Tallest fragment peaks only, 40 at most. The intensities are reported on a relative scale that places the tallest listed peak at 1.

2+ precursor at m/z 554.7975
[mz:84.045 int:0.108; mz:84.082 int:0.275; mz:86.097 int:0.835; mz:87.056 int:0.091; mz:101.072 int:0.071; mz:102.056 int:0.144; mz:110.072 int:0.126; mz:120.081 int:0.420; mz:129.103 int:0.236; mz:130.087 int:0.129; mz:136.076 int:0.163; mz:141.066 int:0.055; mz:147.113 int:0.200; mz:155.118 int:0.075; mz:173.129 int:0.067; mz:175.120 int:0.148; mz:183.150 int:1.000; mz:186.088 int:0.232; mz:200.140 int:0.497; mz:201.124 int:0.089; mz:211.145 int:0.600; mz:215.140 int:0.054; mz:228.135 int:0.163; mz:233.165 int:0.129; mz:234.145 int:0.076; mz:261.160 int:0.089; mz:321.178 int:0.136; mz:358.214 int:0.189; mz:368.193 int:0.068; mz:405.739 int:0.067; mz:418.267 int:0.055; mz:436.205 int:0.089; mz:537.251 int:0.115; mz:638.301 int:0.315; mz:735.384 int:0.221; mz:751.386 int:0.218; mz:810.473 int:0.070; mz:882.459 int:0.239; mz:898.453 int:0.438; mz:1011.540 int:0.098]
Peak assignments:
84.08,immonium K-NH3
86.10,immonium L/I
120.08,immonium F
129.10,y1-H2O
130.09,y1-NH3
147.11,y1
183.15,a2
211.15,b2
215.14,IT internal
233.17,LF-CO internal
234.15,y2
261.16,LF internal
321.18,y3
358.21,b3
436.21,y4
537.25,y5
638.30,y6
751.39,y7
898.45,y8
1011.54,y9
Sequences that fit:
- PLFITTDSSK 0.99
Modified residues: none; Theoretical neutral mass: 1107.5812 Da; Precursor mass error: -0.7 ppm; Backbone bonds with an ion: 9 of 9; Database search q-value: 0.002; Protein: Lysine-specific demethylase 3B (KDM3B, Q7LBC6); Precursor neutral mass: 1107.580 Da; Order taken from the database: none

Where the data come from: The origin of the sample is Homo sapiens. Experimental condition: time: 7 h; method: label-free. Proteins were digested with trypsin. Fragmentation mode: HCD.